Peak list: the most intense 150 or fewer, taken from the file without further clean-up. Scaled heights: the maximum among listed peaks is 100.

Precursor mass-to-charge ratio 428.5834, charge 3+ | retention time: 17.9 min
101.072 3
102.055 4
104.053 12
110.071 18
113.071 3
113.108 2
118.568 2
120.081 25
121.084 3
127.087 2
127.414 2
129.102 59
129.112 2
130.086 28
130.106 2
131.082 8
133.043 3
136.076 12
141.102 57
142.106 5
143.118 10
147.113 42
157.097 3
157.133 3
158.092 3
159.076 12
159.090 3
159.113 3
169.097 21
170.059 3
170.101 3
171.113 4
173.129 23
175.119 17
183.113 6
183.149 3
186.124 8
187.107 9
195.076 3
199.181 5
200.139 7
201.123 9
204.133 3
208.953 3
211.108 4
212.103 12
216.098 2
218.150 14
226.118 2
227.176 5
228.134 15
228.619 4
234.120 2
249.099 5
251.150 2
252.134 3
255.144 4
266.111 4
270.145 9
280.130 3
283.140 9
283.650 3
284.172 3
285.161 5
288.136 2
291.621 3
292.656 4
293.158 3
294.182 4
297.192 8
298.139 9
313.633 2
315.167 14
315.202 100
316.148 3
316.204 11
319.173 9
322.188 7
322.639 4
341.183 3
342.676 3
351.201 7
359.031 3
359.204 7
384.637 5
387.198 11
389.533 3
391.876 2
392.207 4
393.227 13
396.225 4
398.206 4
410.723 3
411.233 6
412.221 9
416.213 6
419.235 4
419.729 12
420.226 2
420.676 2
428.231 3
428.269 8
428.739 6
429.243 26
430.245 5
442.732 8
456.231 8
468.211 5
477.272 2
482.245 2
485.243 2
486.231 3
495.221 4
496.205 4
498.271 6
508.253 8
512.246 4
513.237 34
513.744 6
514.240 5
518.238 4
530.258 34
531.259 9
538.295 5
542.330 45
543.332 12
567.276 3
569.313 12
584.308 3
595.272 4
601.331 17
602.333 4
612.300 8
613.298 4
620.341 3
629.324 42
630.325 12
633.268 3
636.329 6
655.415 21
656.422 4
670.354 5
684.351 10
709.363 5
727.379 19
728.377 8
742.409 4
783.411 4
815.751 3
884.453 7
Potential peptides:
  (cam)-KETNVLLNPAK: more likely than not
  K(cam)ETNVLLNPAK: less likely
These differ only in where the modification sits.
Observed mass: 1282.728 Da
Fragment annotation for the first candidate: 315.202 y_3+, 129.102 y_1-H2O+, 141.102 int(PA-CO), 542.330 y_5+, 147.113 y_1+, 629.324 b_5+, 530.258 b_4+, 130.086 y_1-NH3+, 169.097 int(PA), 655.415 y_6+, 601.331 a_5+, 228.134 int(LN), 315.167 b_2+, 218.150 y_2+, 212.103 int(NP), 543.332 y_5+ isotope, 569.313 b_10++, 630.325 b_5+ isotope, 316.204 y_3+ isotope, 201.123 y_2-NH3+, 283.140 int(NPA), 298.139 b_2-NH3+, 531.259 b_4+ isotope, 412.221 y_4-NH3+, 186.124 b_1+, 297.192 y_3-H2O+, 612.300 b_5-NH3+, 200.139 y_2-H2O+, 411.233 y_4-H2O+, 416.213 b_3+, 199.181 int(LL-CO), 142.106 int(PA-CO) isotope, 227.176 int(LL), 512.246 b_4-H2O+, 656.422 y_6+ isotope, 742.409 b_6+, 602.333 a_5+ isotope, 613.298 b_5-NH3+ isotope, 102.055 Imm-E, 396.225 int(LNPA), 398.206 b_3-H2O+, 170.101 int(PA) isotope, 130.106 y_1-H2O+ isotope, 216.098 int(TN)

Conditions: The biological material was derived from Salmo salar. Experimental condition: material: blood serum. The digest was prepared with trypsin. Instrument: Q Exactive; fragmentation: HCD.